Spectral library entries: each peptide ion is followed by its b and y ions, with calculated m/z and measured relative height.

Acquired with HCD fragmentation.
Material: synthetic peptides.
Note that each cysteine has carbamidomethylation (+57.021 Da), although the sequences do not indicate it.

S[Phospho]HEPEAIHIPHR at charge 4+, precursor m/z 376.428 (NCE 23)
175.119 = 0.15 = y1; 205.119 = 0.05 = y3++; 220.463 = 0.04 = y5+++; 258.157 = 0.10 = y6+++;
261.661 = 0.03 = y4++; 281.836 = 0.15 = y7+++; 305.065 = 0.05 = b2; 312.178 = 0.05 = y2;
324.851 = 0.08 = y8+++; 330.190 = 0.76 = y5++; 386.732 = 0.33 = y6++; 409.231 = 0.79 = y3;
422.251 = 1.00 = y7++; 434.107 = 0.23 = b3; 486.772 = 0.13 = y8++; 522.315 = 0.20 = y4;
531.160 = 0.06 = b4; 659.374 = 0.09 = y5; 660.203 = 0.07 = b5; 731.240 = 0.04 = b6

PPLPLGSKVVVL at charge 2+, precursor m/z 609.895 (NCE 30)
132.102 = 0.08 = y1; 195.113 = 0.09 = b2; 231.170 = 0.45 = y2; 308.197 = 0.40 = b3;
330.239 = 0.04 = y3; 395.745 = 0.06 = b8++; 405.250 = 0.04 = b4; 445.279 = 0.61 = b9++;
456.300 = 0.19 = y9++; 494.813 = 1.00 = b10++; 512.842 = 0.03 = y10++; 518.334 = 0.15 = b5;
544.347 = 0.40 = b11++; 557.402 = 0.01 = y5; 561.368 = 0.03 = y11++; 575.355 = 0.06 = b6;
662.387 = 0.17 = b7; 701.456 = 0.03 = y7; 790.482 = 0.34 = b8; 814.540 = 0.02 = y8;
889.551 = 0.35 = b9; 911.592 = 0.20 = y9; 988.619 = 0.34 = b10; 1024.677 = 0.03 = y10;
1087.687 = 0.02 = b11; 1121.729 = 0.03 = y11

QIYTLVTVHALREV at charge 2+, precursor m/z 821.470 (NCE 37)
242.150 = 0.41 = b2; 403.230 = 0.13 = y3; 405.213 = 0.14 = b3; 462.767 = 0.07 = y8++;
506.261 = 0.06 = b4; 516.314 = 0.09 = y4; 587.351 = 0.28 = y5; 724.410 = 0.51 = y6;
823.478 = 0.25 = y7; 924.526 = 1.00 = y8; 1023.595 = 0.78 = y9; 1136.679 = 0.43 = y10;
1237.726 = 0.35 = y11; 1400.790 = 0.62 = y12